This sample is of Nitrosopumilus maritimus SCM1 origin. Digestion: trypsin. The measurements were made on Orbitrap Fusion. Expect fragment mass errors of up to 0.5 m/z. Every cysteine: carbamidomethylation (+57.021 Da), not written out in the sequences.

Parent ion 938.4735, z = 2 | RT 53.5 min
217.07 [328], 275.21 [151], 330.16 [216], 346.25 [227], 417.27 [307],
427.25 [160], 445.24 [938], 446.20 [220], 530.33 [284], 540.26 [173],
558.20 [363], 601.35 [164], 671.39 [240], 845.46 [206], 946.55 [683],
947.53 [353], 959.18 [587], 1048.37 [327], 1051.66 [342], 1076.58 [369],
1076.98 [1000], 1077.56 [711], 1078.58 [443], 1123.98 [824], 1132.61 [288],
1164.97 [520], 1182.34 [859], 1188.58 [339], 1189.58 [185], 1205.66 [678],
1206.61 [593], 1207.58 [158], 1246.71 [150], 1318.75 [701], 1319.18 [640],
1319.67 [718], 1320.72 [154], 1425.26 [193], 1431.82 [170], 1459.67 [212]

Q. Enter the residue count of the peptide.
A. Number of residues: 18.

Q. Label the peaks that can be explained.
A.
275.21 → y(3)+
346.25 → y(4)+
417.27 → y(5)+
601.35 → y(7)+
845.46 → y(9)+
946.55 → y(10)+
1077.56 → y(11)+
1205.66 → y(12)+
1318.75 → y(13)+
1431.82 → y(14)+
217.07 → b(2)+
330.16 → b(3)+
445.24 → b(4)+
558.20 → b(5)+
671.39 → b(6)+
1459.67 → b(13)+
427.25 → b(4)-H2O+
540.26 → b(5)-H2O+
1132.61 → a(10)+
530.33 → y(6)+ or a(5)+
446.20 → b(4)+ M+1
947.53 → y(10)+ M+1
1078.58 → y(11)+ M+1
1206.61 → y(12)+ M+1

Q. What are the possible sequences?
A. TDLDILQMTEDAIAAGAK
How sure: 99%